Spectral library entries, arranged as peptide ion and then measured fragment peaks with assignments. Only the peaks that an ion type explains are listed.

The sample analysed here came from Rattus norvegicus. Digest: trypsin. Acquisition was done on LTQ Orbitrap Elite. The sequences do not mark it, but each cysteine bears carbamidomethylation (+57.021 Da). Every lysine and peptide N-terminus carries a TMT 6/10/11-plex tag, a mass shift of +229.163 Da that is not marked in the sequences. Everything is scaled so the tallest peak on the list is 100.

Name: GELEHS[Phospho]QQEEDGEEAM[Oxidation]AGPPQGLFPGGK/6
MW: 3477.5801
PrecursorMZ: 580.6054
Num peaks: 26
102.055 28 Imm-E
110.072 9 Imm-H
120.080 98 Imm-F
226.118 10 internal AGP
230.170 56 whole tag
283.139 11 internal PQG
294.189 76 y4^2+
323.172 13 internal PPQ
376.275 19 y1
380.193 20 internal LEH
416.234 11 b2
432.723 10 b6-98^2+
433.297 26 y2
490.318 80 y3
496.752 25 b7-98^2+
560.781 19 b8-98^2+
587.371 100 y4
609.770 23 b8^2+
625.303 14 b9-98^2+
658.358 16 b4
674.292 15 b9^2+
738.813 10 b10^2+
742.889 11 y13-17^2+
747.336 10 b11-98^2+
889.357 9 b13^2+
953.881 9 b14^2+
Probability correct: 0.99

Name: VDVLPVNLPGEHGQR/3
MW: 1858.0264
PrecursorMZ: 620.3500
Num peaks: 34
110.072 15 Imm-H
155.082 3 internal PG
169.134 11 internal PV-28
175.119 11 y1
197.129 8 internal PV
200.139 5 internal NL-28
214.118 3 internal VN
228.134 3 internal NL
230.170 13 whole tag
284.124 3 internal PGE
311.171 22 internal PVN
329.239 4 b1
342.164 4 y6^2+
360.199 9 y3
390.691 22 y7^2+
421.183 4 internal PGEH
444.266 30 b2
480.233 3 y4-17
497.258 16 y4
515.339 5 a3
543.334 53 b3
626.299 4 y5
628.424 6 a4
656.418 100 b4
683.322 15 y6
753.470 4 b5
763.348 9 y7-17
780.375 82 y7
852.539 13 b6
893.460 6 y8
966.583 16 b7
990.478 3 y9-17
1007.501 13 y9
1203.622 4 y11
Probability correct: 0.99

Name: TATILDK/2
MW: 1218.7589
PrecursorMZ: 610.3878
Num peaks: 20
230.170 100 whole tag
303.223 10 a1
331.218 21 b1
374.260 6 a2
376.276 65 y1
402.254 17 b2
475.307 4 a3
485.292 4 b3-18
491.302 18 y2
503.303 28 b3
588.388 5 a4
598.374 5 b4-18
601.382 6 precursor-18^2+
604.387 22 y3
616.387 19 b4
717.471 10 y4
729.471 10 b5
818.520 11 y5
844.498 22 b6
889.556 11 y6
Probability correct: 0.99

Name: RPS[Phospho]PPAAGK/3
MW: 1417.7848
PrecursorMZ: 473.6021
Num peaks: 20
141.102 6 internal PA-28
169.097 5 internal PA
193.639 7 b1^2+
230.170 49 whole tag
242.166 14 b2^2+
276.676 86 b3-98^2+
325.203 16 b4-98^2+
336.715 12 y5^2+
373.730 6 b5-98^2+
376.276 26 y1
385.242 20 y6^2+
386.273 11 b1
409.247 6 b6-98^2+
433.297 28 y2
440.943 100 precursor-98^3+
504.334 35 y3
552.345 39 b3-98
575.372 29 y4
672.424 39 y5
769.477 24 y6
Probability correct: 0.99

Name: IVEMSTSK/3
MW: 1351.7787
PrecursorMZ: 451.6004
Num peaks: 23
102.055 15 Imm-E
104.053 33 Imm-M
161.092 4 internal ST-28
171.077 6 internal ST-18
189.086 3 internal ST
230.170 39 whole tag
315.260 13 a1
343.254 33 b1
376.276 38 y1
414.329 4 a2
442.323 50 b2
463.308 51 y2
543.371 17 a3
546.343 3 y3-18
564.356 21 y3
571.365 100 b3
633.381 2 y4-18
651.388 14 y4
674.408 5 a4
702.406 20 b4
761.447 2 a5
771.427 8 b5-18
789.438 4 b5
Probability correct: 0.99